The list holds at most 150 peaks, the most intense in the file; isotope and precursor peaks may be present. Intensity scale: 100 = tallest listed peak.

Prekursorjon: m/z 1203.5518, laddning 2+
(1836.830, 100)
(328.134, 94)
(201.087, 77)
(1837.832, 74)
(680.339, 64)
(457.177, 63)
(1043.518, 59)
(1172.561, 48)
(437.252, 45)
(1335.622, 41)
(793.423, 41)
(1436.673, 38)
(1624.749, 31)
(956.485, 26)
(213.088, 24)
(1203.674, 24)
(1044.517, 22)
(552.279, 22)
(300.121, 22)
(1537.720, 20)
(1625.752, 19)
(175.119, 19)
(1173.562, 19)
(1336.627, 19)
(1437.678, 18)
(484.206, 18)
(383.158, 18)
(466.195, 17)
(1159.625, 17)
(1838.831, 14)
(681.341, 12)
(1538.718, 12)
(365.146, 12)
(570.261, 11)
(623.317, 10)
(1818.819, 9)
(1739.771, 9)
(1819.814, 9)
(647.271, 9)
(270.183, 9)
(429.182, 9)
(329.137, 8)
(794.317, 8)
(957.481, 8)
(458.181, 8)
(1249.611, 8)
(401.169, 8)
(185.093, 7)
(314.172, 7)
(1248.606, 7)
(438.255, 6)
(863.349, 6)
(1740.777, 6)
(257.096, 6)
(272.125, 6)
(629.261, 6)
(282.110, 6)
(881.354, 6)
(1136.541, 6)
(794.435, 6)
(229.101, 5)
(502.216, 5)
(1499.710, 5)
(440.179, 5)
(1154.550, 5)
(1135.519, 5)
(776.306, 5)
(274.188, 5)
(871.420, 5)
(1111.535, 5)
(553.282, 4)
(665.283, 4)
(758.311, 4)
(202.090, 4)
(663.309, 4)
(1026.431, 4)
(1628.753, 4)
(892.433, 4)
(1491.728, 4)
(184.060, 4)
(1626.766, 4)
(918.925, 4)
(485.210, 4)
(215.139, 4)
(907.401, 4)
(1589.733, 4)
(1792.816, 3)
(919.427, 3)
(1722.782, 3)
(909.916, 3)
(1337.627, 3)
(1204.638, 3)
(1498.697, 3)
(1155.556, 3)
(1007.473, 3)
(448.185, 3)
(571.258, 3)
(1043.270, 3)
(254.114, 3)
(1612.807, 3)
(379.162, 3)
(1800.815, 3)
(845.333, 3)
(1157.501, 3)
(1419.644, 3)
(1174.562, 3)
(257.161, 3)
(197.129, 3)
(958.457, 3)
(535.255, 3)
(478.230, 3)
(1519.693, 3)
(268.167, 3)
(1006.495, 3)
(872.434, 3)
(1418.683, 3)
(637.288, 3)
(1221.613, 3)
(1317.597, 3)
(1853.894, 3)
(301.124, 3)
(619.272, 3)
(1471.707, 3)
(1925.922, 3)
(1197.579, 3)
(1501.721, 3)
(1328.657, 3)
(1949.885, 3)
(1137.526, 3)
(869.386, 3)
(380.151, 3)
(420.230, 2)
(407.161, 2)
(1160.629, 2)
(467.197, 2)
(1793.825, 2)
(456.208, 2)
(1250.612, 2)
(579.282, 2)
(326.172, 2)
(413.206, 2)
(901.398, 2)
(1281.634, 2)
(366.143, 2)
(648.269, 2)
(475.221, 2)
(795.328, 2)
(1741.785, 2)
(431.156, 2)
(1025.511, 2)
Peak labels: 175.119 is y1, 185.093 is int PD-CO, 201.087 is int AE, 202.090 is int AE+i, 213.088 is int PD, 229.101 is a2, 257.096 is b2, 257.161 is y2-NH3, 274.188 is y2, 282.110 is int PDS-H2O, 300.121 is int PDS, 301.124 is int PDS+i, 314.172 is int LAE, 326.172 is int LPD, 328.134 is b3, 329.137 is b3+i, 401.169 is int PDST, 413.206 is int LPDS, 429.182 is a4, 437.252 is y3, 438.255 is y3+i, 457.177 is b4, 458.181 is b4+i, 502.216 is int PDSTT, 535.255 is y4-NH3, 552.279 is y4, 553.282 is y4+i, 570.261 is b5, 623.317 is y5, 663.309 is y6-NH3, 665.283 is int PDSTTY, 680.339 is y6, 681.341 is y6+i, 793.423 is y7, 909.916 is y16-H2O^2, 918.925 is y16^2, 919.427 is y16^2+i, 956.485 is y8, 957.481 is y8+i, 1025.511 is y9-H2O, 1043.518 is y9, 1044.517 is y9+i, 1154.550 is y10-H2O, 1155.556 is y10-H2O+i, 1172.561 is y10, 1173.562 is y10+i, 1174.562 is y10+2i, 1335.622 is y11, 1336.627 is y11+i, 1337.627 is y11+2i, 1419.644 is y12-NH3, 1436.673 is y12, 1437.678 is y12+i, 1537.720 is y13, 1538.718 is y13+i, 1624.749 is y14, 1625.752 is y14+i, 1626.766 is y14+2i, 1739.771 is y15, 1740.777 is y15+i, 1741.785 is y15+2i, 1818.819 is y16-H2O, 1819.814 is y16-H2O+i, 1836.830 is y16, 1837.832 is y16+i, 1838.831 is y16+2i
Call: C[Pyro-carbamidomethyl]LAELPDSTTYESYLGADYVR (75%)

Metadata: Biological source: Zalophus californianus. Conditions of this sample: material: cerebrospinal fluid; setting: stranded animals in rehabilitation, collected post-mortem. Digestion protease: trypsin. What were the spectra measured on? Orbitrap Fusion Lumos.